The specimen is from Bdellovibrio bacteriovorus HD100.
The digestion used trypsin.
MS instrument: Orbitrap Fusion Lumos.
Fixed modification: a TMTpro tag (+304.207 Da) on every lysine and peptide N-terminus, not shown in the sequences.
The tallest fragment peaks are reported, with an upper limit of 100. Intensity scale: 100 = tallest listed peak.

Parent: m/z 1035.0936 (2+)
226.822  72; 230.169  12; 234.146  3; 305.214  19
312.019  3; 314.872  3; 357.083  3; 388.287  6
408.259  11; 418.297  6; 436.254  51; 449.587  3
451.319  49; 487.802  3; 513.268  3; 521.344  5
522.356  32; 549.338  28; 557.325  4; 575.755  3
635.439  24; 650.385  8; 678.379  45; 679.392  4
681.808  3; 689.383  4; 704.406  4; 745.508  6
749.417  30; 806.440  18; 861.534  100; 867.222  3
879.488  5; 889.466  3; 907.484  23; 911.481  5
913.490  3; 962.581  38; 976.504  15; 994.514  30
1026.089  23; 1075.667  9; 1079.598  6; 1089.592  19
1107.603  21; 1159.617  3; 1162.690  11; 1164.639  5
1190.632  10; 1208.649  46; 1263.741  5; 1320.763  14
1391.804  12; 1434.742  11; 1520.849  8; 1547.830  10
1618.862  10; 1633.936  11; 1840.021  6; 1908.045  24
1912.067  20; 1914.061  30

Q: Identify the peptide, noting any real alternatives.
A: MLEAGTSITPELAK
Confidence: high

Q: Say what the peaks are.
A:
- 305.214: whole tag
- 408.259: a1
- 436.254: b1
- 451.319: y1
- 521.344: a2
- 522.356: y2
- 549.338: b2
- 635.439: y3
- 650.385: a3
- 678.379: b3
- 749.417: b4
- 806.440: b5
- 861.534: y5
- 879.488: a6
- 907.484: b6
- 962.581: y6
- 976.504: b7-H2O
- 994.514: b7
- 1026.089: precursor-H2O++
- 1075.667: y7
- 1089.592: b8-H2O
- 1107.603: b8
- 1162.690: y8
- 1190.632: b9-H2O
- 1208.649: b9
- 1263.741: y9
- 1320.763: y10
- 1391.804: y11
- 1434.742: b11
- 1520.849: y12
- 1547.830: b12
- 1618.862: b13
- 1633.936: y13

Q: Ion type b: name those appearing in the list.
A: b1, b2, b3, b4, b5, b6, b7, b8, b9, b11, b12 and b13.

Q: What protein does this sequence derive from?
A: Putative Ni,Fe-hydrogenase I cytochrome b subunit (Bd1410, Q6MN52), residues 52 to 65.

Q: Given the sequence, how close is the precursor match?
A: Calculated m/z: 1035.0940; error: -0.4 ppm.

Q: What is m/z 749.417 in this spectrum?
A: mz=749.417; ion=b4; description=the first 4 residues (MLEA), charge 1+